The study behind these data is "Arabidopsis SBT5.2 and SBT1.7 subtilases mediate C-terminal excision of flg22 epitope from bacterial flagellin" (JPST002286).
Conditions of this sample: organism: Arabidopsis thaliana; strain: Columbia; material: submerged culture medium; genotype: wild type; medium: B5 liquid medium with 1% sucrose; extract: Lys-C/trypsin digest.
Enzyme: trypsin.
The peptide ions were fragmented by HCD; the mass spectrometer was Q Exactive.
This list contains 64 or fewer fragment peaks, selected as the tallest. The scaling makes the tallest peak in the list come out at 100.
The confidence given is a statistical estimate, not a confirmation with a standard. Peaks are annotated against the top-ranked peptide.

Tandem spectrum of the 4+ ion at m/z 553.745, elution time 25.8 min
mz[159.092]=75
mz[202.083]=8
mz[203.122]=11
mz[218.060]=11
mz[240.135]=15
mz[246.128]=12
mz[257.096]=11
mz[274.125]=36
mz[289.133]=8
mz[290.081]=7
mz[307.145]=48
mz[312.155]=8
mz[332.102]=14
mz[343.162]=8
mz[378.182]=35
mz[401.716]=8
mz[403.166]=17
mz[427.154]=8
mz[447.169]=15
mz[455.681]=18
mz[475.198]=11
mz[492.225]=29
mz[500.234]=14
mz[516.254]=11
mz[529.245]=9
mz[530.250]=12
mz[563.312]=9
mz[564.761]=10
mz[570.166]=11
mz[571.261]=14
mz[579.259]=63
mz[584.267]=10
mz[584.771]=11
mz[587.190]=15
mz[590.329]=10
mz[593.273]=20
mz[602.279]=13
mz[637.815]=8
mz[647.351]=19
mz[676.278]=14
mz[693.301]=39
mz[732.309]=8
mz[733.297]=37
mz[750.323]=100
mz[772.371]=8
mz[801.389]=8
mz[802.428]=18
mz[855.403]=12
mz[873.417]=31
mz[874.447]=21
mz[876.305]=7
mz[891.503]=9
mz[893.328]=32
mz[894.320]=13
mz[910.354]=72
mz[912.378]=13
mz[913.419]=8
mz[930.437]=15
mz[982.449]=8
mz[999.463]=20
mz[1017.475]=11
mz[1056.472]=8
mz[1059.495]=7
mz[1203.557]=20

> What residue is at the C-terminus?
It is lysine (K).

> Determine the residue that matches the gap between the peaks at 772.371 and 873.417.
The separation is 101.046, consistent with threonine (T) at residue mass 101.048.

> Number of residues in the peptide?
It has 20 residues.

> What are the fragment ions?
159.092 [imm(W)], 202.083 [int. NS], 218.060 [int. C[Carbamidomethyl]G], 246.128 [a2], 274.125 [b2], 289.133 [y2-H2O], 290.081 [int. C[Carbamidomethyl]E], 307.145 [y2], 332.102 [int. C[Carbamidomethyl]GN], 343.162 [int. PSGT], 378.182 [y3], 403.166 [b3], 447.169 [y8-NH3²⁺], 455.681 [y8²⁺], 475.198 [y4-NH3], 492.225 [y4], 529.245 [int. PSGTW], 530.250 [b9²⁺], 564.761 [b10-H2O²⁺], 579.259 [y5], 593.273 [b11-H2O²⁺], 602.279 [b11²⁺], 676.278 [y6-NH3], 693.301 [y6], 732.309 [y7-H2O], 733.297 [y7-NH3], 750.323 [y7], 772.371 [b7], 855.403 [b8-H2O], 873.417 [b8], 893.328 [y8-NH3], 910.354 [y8], 1059.495 [b9], 1203.557 [b11]

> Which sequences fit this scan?
LC[Carbamidomethyl]EKPSGTWSGVC[Carbamidomethyl]GNSNAC[Carbamidomethyl]K
Certainty: very high, 99%

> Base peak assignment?
The peak at m/z 750.323 belongs to y7, i.e. the last 7 residues (GNSNACK), charge 1+.